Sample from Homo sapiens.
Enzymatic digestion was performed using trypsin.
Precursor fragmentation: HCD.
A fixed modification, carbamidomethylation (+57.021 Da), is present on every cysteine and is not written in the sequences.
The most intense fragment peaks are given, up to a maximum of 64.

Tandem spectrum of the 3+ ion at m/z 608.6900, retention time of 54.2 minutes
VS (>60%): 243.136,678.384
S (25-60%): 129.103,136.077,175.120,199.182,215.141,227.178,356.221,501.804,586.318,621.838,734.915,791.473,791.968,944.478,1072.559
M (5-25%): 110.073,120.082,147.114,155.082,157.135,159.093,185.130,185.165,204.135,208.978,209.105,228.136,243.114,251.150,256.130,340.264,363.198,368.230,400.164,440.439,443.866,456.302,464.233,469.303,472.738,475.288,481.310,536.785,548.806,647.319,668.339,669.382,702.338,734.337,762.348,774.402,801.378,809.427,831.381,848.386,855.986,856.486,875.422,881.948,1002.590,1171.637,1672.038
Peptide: IELILAVKLETHASMR - 99%
Calculated monoisotopic mass: 1823.0339 Da
Error: +7.8 ppm
Intensity explained: 67%
Bond coverage: 12 of 15
Source protein: Ran-binding protein 6 (RANBP6, O60518)
Species: Homo sapiens
Observed mass: 1823.048 Da
Stretches of unproven order: T11-H12, A13-M15
Fragment annotation:
110.073,imm(H)
157.135,internal-LA-CO
175.120,y1
185.130,internal-LA
199.182,internal-LI-CO
209.105,internal-HA
215.141,a2
227.178,internal-LI
243.136,b2
340.264,internal-LIL
356.221,b3
464.233,y4
469.303,b4
472.738,y8(2+)
536.785,y9(2+)
586.318,y10(2+)
621.838,y11(2+)
669.382,y12-H2O(2+)
678.384,y12(2+)
702.338,y6
734.915,y13(2+)
791.473,y14(2+)
791.968,y14(2+)+i
831.381,y7
855.986,y15(2+)
856.486,y15(2+)+i
944.478,y8
1072.559,y9
1171.637,y10